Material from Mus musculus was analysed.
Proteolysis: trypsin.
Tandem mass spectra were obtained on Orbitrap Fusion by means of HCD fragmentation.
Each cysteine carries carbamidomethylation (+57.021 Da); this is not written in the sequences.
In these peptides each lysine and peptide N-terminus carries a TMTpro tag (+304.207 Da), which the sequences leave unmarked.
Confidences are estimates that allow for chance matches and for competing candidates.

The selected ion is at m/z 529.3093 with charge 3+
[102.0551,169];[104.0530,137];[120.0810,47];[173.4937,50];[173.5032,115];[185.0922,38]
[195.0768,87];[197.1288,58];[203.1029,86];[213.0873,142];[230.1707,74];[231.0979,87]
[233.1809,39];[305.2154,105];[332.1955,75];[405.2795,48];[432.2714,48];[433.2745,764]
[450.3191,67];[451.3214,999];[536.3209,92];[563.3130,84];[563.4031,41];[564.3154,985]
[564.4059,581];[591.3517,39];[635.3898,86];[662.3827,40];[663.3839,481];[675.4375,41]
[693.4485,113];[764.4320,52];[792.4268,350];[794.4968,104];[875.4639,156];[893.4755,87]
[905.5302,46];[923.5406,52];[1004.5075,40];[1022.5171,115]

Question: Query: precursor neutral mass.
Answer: 1584.906 Da; that is (m/z − 1.00728) times 3.

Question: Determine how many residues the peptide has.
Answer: 8 amino acid residues.

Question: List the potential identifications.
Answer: QMVETELK, 0.99

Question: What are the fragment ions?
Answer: 102.06 Imm-E; 104.05 Imm-M; 203.10 int. ET-CO; 213.09 int. ET-H2O; 231.10 int. ET; 305.22 cleaved tag; 405.28 a1; 433.27 b1; 451.32 y1; 536.32 a2; 564.32 b2; 564.41 y2; 635.39 a3; 663.38 b3; 675.44 y3-H2O; 693.45 y3; 764.43 a4; 792.43 b4; 794.50 y4; 875.46 b5-H2O; 893.48 b5; 905.53 y5-H2O; 923.54 y5; 1004.51 b6-H2O; 1022.52 b6